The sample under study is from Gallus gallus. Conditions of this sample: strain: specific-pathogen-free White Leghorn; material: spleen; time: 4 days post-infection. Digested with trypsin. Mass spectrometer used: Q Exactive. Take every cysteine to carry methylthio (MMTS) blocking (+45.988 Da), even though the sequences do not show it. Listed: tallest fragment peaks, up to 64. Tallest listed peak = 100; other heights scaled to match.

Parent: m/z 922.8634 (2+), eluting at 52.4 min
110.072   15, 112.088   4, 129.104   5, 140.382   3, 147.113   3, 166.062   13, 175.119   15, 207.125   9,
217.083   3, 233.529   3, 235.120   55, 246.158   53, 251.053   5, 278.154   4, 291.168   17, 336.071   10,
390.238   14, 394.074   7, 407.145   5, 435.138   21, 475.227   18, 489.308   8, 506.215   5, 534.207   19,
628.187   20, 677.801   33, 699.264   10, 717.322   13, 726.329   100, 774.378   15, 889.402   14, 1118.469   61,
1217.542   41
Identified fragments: 175.119 y1 +R; 246.158 y2 +A; 475.227 y4 +ND; 774.378 y7 +LAD; 889.402 y8 +D; 1118.469 y10 +ND; 1217.542 y11 +V; 677.801 y12^2+ +H; 726.329 y13^2+ +P; 394.074 b3 +CED; 628.187 b5 +PH; 717.322 y13-H2O^2+; 251.053 a2; 207.125 int. PH-CO; 235.120 int. PH; 110.072 immonium H; 112.088 immonium R-NH3
Possible peptides:
#1 CEDPHVNDDLADNDAR	almost certain
Modifications: only the fixed ones; Elemental formula: C71H109N23O31S2; Theoretical neutral mass: 1843.7101 Da; Error: +1.1 ppm; Matched intensity: 77%; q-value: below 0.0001; Source protein: Annexin (Q6QAZ9); Protein positions: 184-199; Neutral mass: 1843.712 Da; Order not fixed by the main ion series: C1-D3, N7-D8, L10-D12, N13-D14